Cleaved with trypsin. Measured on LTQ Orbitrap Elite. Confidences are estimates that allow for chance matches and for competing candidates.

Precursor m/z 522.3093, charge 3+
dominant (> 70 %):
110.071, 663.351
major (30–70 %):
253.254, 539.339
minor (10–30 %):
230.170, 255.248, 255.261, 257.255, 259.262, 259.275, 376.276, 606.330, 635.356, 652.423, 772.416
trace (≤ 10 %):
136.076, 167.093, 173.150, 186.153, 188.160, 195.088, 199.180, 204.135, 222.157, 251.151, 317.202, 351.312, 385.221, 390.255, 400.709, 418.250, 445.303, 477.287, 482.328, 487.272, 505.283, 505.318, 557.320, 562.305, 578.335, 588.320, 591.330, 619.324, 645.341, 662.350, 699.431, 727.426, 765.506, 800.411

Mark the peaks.
* 110.071 = imm(H)
* 136.076 = imm(Y)
* 167.093 = int(GH-CO)
* 195.088 = int(GH)
* 230.170 = cleaved tag
* 251.151 = int(HL)
* 317.202 = b1
* 376.276 = y1
* 390.255 = a2
* 400.709 = b6++
* 418.250 = b2
* 477.287 = a3
* 487.272 = b3-H2O
* 505.283 = b3
* 539.339 = y2
* 578.335 = a4
* 588.320 = b4-H2O
* 606.330 = b4
* 635.356 = a5
* 645.341 = b5-H2O
* 652.423 = y3
* 663.351 = b5
* 765.506 = y4
* 772.416 = a6
* 800.411 = b6

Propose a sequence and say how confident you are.
1. (tmt)-STSTGHLIYK(tmt) (almost certain)

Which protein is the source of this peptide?
Elongation factor 1-alpha (EF1-alpha, Q6BD10), residues 21 to 30.

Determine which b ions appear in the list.
b1, b2, b3, b4, b5 and b6.

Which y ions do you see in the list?
y1, y2, y3 and y4.

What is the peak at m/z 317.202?
m/z 317.202 is b1: the first residue (S), charge 1+.